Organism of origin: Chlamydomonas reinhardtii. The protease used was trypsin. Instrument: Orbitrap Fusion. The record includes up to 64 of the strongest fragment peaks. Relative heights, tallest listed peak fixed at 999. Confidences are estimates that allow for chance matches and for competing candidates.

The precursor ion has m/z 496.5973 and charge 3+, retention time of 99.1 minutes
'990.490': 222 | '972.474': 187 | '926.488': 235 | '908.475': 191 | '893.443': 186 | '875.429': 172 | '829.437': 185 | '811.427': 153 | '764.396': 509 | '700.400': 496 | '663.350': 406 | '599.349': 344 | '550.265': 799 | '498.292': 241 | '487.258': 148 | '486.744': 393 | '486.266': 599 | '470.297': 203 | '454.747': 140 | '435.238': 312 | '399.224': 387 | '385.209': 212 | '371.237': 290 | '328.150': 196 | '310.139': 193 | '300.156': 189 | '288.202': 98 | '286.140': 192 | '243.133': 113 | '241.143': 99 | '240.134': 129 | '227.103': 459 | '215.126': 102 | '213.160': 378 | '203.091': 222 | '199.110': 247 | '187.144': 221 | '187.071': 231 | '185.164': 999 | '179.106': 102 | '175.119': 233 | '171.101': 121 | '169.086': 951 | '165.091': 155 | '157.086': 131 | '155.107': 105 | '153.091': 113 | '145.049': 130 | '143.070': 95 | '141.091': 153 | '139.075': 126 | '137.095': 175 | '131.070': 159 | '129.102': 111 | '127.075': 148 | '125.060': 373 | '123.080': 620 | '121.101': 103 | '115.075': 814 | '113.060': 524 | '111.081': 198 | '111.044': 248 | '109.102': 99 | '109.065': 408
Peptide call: VIEGVPETLDM(+15.99)LR [99%]
Elemental formula: C64H110N16O22S | Calculated mass: 1486.7701 Da | Explained intensity: 49% | Cleavages seen: 10 of 12 | Precursor neutral mass: 1486.770 Da | Residues the ladder does not order: V1-I2, E3-G4
Interpreted peaks: a2 = 185.164, y4 = 550.265, y4-CH4SO = 486.266, y6 = 764.396, y6-CH4SO = 700.400, y5 = 663.350, y8-H2O++ = 486.744, b4 = 399.224, b2 = 213.160, y5-CH4SO = 599.349, y3 = 435.238, y3-CH4SO = 371.237, b5 = 498.292, y8-CH4SO = 926.488, y1 = 175.119, y8 = 990.490, a5 = 470.297, int. PET = 328.150, int. PET-H2O = 310.139, int. EGV = 286.140, int. IEG = 300.156, y8-H2O = 972.474, y7 = 893.443, y7-CH4SO = 829.437, y7-H2O = 875.429, y2 = 288.202